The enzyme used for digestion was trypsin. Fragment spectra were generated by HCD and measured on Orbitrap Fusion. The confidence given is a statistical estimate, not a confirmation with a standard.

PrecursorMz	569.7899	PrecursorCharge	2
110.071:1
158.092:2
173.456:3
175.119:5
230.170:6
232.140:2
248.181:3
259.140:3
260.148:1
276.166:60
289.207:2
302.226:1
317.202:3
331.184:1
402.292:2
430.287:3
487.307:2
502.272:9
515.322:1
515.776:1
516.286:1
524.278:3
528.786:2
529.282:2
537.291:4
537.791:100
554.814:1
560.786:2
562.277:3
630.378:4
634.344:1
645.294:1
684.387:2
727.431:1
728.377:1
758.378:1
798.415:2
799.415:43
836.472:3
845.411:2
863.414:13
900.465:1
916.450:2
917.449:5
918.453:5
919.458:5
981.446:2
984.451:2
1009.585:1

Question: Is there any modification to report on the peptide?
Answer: Yep: a TMT 6/10/11-plex tag on the N-terminus and oxidation on M4.

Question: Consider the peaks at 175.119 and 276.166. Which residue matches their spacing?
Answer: Gap of 101.047 observed, consistent with residue mass 101.048 for threonine (T).

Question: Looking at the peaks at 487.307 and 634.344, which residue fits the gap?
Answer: That is a gap of 147.037, so it matches methionine (M) with oxidation (residue mass 147.035).

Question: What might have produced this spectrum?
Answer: (tmt)-SLGM(ox)NDTR (prob. 0.99)

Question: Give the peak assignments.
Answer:
175.119 y1
276.166 y2
317.202 b1
430.287 b2
487.307 b3
634.344 b4
863.414 b6
158.092 y1-NH3
259.140 y2-NH3
645.294 y6-CH4SO
758.378 y7-CH4SO
684.387 b5-CH4SO
799.415 b6-CH4SO
900.465 b7-CH4SO
289.207 a1
402.292 a2
537.791 precursor-CH4SO^2+
560.786 precursor-H2O^2+
230.170 intact tag

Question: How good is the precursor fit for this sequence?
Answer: Taking 569.7898 as the calculated m/z, the error equals +0.1 ppm.

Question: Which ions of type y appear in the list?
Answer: y1 and y2.

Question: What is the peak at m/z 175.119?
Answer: That's y1 at m/z 175.119, in other words the last residue (R), charge 1+.